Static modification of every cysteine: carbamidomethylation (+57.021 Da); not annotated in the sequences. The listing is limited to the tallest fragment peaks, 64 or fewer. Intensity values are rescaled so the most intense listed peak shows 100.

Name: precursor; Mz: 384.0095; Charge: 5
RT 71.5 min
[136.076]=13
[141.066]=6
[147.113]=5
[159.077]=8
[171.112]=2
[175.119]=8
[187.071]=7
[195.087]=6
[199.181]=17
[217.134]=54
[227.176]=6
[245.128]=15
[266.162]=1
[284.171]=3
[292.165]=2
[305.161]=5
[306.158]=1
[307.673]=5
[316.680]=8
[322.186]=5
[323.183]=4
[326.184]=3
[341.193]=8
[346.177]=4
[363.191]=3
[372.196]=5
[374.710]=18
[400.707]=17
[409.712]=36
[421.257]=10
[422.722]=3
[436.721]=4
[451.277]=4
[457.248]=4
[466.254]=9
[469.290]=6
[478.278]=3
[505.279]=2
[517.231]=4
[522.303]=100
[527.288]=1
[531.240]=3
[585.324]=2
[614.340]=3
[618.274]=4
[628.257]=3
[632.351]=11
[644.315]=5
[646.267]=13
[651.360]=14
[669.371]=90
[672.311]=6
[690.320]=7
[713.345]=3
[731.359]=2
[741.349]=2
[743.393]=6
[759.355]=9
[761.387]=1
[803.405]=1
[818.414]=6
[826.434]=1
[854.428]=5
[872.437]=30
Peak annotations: y7++ (409.712); b8 (872.437); a2 (199.181); y7-H2O++ (400.707); immonium Y (136.076); y5 (632.351); y8++ (466.254); y5++ (316.680); y3 (341.193); y7 (818.414); b7 (743.393); y4 (469.290); b2 (227.176); y1 (147.113); b8-H2O (854.428); y8-H2O++ (457.248); y3-H2O (323.183); y4-H2O (451.277); b8++ (436.721); y2 (284.171); b5 (585.324); y2-H2O (266.162); y6 (761.387)
Potential peptides:
* LLDKDTGELLGEYKGHK - 99%
Mods: none; Molecular formula: C85H138N22O28; Calculated monoisotopic mass: 1915.0051 Da; Protein: WD repeat domain-containing protein 83 (WDR83, Q9BRX9); Protein positions: 217-233; Observed mass: 1915.011 Da; Residues the ladder does not order: D3-D5, T6-G7

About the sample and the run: Species: Homo sapiens. Recorded for this sample: strain: HEK293T; material: cells. The proteins were cleaved with trypsin. Fragmentation was done with HCD.